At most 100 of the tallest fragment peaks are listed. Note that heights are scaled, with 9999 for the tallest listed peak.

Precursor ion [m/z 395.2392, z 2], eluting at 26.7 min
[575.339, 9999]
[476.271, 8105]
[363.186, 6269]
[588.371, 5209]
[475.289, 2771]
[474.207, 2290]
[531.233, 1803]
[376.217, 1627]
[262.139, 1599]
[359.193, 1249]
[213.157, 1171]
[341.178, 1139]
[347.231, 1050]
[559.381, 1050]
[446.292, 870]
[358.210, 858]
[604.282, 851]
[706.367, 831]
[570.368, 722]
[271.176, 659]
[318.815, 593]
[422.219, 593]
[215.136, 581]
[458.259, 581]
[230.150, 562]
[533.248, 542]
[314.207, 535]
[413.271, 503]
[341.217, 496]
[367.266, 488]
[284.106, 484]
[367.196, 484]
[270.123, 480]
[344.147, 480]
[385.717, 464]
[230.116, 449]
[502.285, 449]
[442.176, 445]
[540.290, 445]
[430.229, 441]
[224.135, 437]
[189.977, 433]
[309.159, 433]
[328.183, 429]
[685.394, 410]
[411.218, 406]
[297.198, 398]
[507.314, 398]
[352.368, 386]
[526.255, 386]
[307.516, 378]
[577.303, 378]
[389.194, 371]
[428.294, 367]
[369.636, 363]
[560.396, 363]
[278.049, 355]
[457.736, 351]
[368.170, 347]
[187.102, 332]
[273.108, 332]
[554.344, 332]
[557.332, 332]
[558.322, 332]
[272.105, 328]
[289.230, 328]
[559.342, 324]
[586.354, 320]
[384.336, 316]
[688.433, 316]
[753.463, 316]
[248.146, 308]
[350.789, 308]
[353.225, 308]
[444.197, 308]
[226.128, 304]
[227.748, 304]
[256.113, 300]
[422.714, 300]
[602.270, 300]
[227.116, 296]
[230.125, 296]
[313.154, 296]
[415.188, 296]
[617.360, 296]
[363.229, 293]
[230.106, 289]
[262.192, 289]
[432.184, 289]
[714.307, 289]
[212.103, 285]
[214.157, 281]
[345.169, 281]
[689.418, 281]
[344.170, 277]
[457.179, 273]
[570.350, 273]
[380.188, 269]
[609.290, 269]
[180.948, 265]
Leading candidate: TLVELSK [65%]
Fragment assignments:
m/z 575.339: y5
m/z 476.271: y4
m/z 347.231: y3
m/z 215.136: b2
m/z 458.259: y4-H2O
m/z 314.207: b3
m/z 557.332: y5-H2O
m/z 558.322: y5-NH3
m/z 688.433: y6
m/z 230.125: y4-NH3^2

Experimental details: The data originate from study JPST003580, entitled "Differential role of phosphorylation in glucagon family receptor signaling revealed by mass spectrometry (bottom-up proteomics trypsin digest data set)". Material from Homo sapiens was analysed. FreeStyle 293-F lysates; anti-FLAG (or streptavidin) enrichment on AssayMap Bravo; reduction, alkylation, trypsin/Lys-C digest; nanoElute C18 80 min gradient on timsTOF Pro, DDA-PASEF and DIA-PASEF; Mascot search and Skyline quantification. Sample conditions: strain: FreeStyle 293-F; material: cells; treatment: GIP (1-42); dose: 1 µM; time: 10 min. Proteins were cut into peptides with trypsin.